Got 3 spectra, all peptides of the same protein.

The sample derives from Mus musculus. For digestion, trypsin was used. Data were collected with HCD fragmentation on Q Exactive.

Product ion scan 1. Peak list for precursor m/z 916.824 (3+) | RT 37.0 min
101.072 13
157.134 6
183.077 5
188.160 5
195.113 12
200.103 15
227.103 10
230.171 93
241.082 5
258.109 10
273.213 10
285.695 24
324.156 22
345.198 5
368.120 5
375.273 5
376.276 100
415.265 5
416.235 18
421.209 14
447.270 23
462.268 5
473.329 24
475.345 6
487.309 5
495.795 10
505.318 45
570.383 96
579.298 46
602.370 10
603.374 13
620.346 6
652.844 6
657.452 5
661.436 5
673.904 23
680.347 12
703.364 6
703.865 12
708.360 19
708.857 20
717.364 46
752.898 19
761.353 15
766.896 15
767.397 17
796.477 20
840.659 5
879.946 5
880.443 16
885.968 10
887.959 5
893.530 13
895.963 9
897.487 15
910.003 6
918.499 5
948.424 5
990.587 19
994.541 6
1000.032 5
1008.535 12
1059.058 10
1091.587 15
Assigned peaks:
y1 376.28
y2 473.33
y3 570.38
y3++ 285.70
y5 796.48
y6 893.53
y6++ 447.27
y7 990.59
y7++ 495.80
b2 416.24
b5 761.35
b8++ 652.84
b9++ 717.36
b10++ 766.90
b12++ 879.95
b9-H2O++ 708.36
a1 273.21
internal PP 195.11
internal PE 227.10
internal PEP 324.16
internal PEPP 421.21
internal EK[TMT6plex] 487.31
whole tag 230.17
b9-H2O++ 13C 708.86
b10++ 13C 767.40
Rank 1: [TMT6plex]-ADTEN[Deamidated]GEK[TMT6plex]EVPEPPPEPPK[TMT6plex]
Match probability: 95%
Next best: none in contention

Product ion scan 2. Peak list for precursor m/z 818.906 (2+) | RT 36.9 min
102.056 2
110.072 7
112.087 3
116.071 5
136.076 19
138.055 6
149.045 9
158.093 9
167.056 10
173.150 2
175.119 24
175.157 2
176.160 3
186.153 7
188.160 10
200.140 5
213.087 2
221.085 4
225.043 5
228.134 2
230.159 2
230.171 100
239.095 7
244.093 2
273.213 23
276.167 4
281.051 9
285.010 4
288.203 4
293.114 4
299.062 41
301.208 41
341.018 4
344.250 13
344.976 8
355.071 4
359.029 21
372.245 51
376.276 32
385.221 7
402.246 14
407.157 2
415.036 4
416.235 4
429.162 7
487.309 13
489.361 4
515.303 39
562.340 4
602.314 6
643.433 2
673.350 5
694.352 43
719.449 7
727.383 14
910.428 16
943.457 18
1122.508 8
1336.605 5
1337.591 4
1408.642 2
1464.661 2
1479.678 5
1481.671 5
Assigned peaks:
y1 175.12
y2 288.20
y3 402.25
y5 694.35
y7 910.43
y9 1122.51
y11 1336.61
b1 301.21
b2 372.25
b3 515.30
b5 727.38
b7 943.46
y1-NH3 158.09
y3-NH3 385.22
a1 273.21
a2 344.25
a3 487.31
internal NL-CO 200.14
internal PD 213.09
internal NL 228.13
internal EN 244.09
internal YE 293.11
internal YEN 407.16
internal PDTD 429.16
Imm-E 102.06
Imm-R-NH3 112.09
Imm-Y 136.08
whole tag 230.17
Rank 1: [TMT6plex]-AAE[Methyl]PDTDYENLR
Match probability: 90%
Next best: none in contention

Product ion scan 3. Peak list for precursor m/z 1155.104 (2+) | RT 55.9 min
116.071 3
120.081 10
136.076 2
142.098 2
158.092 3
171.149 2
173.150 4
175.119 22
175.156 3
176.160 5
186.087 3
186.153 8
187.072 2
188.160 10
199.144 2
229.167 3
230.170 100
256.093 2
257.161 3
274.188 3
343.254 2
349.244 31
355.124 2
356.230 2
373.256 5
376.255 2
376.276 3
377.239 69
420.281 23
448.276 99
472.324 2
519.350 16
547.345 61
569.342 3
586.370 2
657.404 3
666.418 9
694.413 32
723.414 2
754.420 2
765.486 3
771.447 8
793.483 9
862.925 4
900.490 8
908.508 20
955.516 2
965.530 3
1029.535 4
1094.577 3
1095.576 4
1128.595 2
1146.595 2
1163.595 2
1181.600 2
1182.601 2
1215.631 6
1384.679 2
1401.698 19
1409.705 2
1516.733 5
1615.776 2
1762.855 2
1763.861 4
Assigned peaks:
y1 175.12
y2 274.19
y3 373.26
y4 472.32
y5 586.37
y6 657.40
y7 771.45
y8 900.49
y9 1029.54
y10 1128.60
y11 1215.63
y13 1401.70
y14 1516.73
y16 1762.86
b1 377.24
b2 448.28
b3 547.35
b4 694.41
b5 793.48
b6 908.51
b7 965.53
b8 1094.58
b9 1181.60
b11 1409.71
y1-NH3 158.09
y2-NH3 257.16
y3-NH3 356.23
y5-NH3 569.34
y7-NH3 754.42
y13-NH3 1384.68
b9-H2O 1163.60
a1 349.24
a2 420.28
a3 519.35
a4 666.42
a5 765.49
precursor-NH3++ 1146.60
internal VV-CO 171.15
internal NA 186.09
internal GE 187.07
internal VV 199.14
Imm-F 120.08
whole tag 230.17
b8 13C 1095.58
b9 13C 1182.60
y16 13C 1763.86
Rank 1: [TMT6plex]-FAVFVN[Deamidated]GESVEENANVVVR
Match probability: 99%
Next best: none in contention

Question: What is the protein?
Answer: Ryanodine receptor 1 (Ryr1, E9PZQ0).